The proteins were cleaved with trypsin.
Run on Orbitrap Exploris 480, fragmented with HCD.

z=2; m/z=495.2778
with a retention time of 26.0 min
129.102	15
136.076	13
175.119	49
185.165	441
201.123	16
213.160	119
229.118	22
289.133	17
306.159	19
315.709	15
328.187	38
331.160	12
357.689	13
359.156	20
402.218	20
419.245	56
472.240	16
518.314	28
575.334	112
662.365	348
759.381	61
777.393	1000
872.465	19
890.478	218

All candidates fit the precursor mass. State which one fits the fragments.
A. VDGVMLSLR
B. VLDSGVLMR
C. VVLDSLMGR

B, sequence VLDSGVLMR. The b and y ion matches total 2 for A, 11 for B and 2 for C.

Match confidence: near certain, 99%
Marked peaks:
175.119 y1
306.159 y2
419.245 y3
518.314 y4
575.334 y5
662.365 y6
777.393 y7
890.478 y8
213.160 b2
328.187 b3
472.240 b5
289.133 y2-NH3
402.218 y3-NH3
759.381 y7-H2O
872.465 y8-H2O
185.165 a2
201.123 internal LD-CO
229.118 internal LD
359.156 internal DSGV